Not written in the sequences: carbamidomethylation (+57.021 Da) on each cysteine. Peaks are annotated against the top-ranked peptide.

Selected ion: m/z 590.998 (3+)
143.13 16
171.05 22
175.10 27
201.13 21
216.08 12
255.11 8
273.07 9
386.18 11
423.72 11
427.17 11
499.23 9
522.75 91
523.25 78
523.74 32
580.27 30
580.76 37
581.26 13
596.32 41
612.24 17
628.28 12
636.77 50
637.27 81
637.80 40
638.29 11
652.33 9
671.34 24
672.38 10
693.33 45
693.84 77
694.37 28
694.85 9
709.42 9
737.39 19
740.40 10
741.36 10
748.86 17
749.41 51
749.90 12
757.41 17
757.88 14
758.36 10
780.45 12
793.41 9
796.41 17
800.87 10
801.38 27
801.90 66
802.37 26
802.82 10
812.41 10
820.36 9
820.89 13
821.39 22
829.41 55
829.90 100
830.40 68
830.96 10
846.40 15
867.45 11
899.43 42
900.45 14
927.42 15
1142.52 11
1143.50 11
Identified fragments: 175.10 y1 +R, 757.41 y6, 522.75 y9++ +SSL, 580.76 y10++ +D, 637.27 y11++ +I, 693.84 y12++ +I, 757.88 y13++ +Q, 801.38 y14++ +S, 829.90 y15++ +G, 171.05 b2 +IG, 386.18 b4 +SQ, 499.23 b5 +I, 1142.52 b11, 740.40 y6-NH3, 709.42 b7-H2O, 796.41 b8-H2O, 143.13 a2
ID: IGSQIIDSSLQGQLRR
Posterior probability: 99%
Mods: none
Calculated mass: 1769.9748 Da
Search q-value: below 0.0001
Protein: ATP synthase subunit delta (atpH, Q112Z5)
Protein positions: 159-174
Organism: Trichodesmium erythraeum
Measured neutral mass: 1769.972 Da
Stretches of unproven order: S8-L10, G12-R15

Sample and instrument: Taxon: Trichodesmium erythraeum IMS101. Conditions of this sample: strain: IMS101. The digesting enzyme was trypsin. For these measurements the instrument was Orbitrap Fusion. Low-resolution MS/MS; allow 0.5 m/z on fragment masses.